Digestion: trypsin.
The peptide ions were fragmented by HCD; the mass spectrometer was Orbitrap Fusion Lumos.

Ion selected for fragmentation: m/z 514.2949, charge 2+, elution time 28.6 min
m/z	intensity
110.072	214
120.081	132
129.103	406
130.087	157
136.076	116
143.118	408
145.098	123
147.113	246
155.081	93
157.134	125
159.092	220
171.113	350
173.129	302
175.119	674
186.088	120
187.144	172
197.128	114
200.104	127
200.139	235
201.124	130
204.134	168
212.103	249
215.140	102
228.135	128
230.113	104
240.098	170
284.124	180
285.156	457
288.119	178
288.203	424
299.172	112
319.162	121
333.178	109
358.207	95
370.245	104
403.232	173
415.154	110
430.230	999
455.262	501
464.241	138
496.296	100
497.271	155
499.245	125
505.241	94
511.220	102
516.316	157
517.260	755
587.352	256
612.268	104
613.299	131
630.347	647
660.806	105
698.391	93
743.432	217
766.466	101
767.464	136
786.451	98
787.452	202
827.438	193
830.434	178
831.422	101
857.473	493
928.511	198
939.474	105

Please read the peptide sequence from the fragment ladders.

Converting the precursor at m/z 514.2949 (2+) to neutral mass gives 1026.575 Da.

Series: y; read from: C-terminus; start: water plus a proton (19.018):
y1 147.113: +128.095 = K
y ion 333.178: +186.065 = tentatively W, or A + D, or E + G, order unknown
y ion 430.230: +97.052 = P
y ion 517.260: +87.030 = S
y ion 630.347: +113.087 = L/I
y ion 743.432: +113.085 = L/I
y ion 857.473: +114.041 = N
y ion 928.511: +71.038 = A
Mass difference, last y ion to MH+: 99.07 = V

The b series goes from the N-terminus, and its starting value is a proton (1.007):
b2 171.113: +170.106 = tentatively A + V, or G + L/I, order unknown
b3 285.156: +114.043 = N

Result: VANLLSP(186.065 Da)K, incomplete where a mass is shown. Any L could be I.

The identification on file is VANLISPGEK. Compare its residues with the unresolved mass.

186.065: GE, 186.064 by calculation
The whole peptide comes to 1026.571 Da, against 1026.575 measured.

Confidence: secure, 99%
Marked peaks:
147.11  y1
333.18  y3
430.23  y4
517.26  y5
630.35  y6
743.43  y7
857.47  y8
928.51  y9
171.11  b2
285.16  b3
129.10  y1-H2O
130.09  y1-NH3
143.12  a2
284.12  int(PGE)
299.17  int(ANL)